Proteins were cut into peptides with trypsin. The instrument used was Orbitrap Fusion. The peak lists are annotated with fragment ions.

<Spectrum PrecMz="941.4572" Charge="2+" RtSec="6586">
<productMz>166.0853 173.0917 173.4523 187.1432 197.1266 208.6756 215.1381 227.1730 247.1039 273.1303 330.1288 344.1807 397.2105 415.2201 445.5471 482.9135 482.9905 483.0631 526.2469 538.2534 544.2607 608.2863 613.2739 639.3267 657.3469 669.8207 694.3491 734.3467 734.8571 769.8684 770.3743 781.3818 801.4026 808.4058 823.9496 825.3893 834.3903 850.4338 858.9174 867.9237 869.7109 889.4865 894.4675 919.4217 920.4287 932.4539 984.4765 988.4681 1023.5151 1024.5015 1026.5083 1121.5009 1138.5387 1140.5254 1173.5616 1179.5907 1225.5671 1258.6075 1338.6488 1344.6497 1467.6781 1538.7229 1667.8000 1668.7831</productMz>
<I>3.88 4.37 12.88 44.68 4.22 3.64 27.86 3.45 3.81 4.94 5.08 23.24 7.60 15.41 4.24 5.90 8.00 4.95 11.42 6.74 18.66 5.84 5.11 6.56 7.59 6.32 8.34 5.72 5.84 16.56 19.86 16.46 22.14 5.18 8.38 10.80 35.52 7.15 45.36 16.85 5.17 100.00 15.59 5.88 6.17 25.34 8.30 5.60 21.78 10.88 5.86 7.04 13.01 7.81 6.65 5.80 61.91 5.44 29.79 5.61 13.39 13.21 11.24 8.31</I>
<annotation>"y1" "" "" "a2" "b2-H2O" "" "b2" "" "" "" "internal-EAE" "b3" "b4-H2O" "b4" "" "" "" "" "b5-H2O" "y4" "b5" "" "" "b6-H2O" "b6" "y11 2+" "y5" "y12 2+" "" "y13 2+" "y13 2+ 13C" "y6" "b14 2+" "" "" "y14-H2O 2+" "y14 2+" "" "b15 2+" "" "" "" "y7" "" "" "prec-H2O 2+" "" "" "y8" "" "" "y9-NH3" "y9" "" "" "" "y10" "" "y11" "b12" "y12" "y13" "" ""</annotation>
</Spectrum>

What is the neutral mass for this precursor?
It is 1880.900 Da, since (m/z − 1.00728) × 2 gives that value.

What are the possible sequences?
TLEAELSDELSRKEDF
Est. probability: 0.99

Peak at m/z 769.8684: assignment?
Assignment for m/z 769.8684: y13 2+, i.e. the last 13 residues (AELSDELSRKEDF), charge 2+.

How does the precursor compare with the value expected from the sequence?
-0.3 ppm, based on a calculated m/z of 941.4575.

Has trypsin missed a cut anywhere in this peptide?
The sequence shows 2: after R12 and K13.

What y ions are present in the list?
y1, y4, y5, y6, y7, y8, y9, y10, y11, y12, y13 and y14.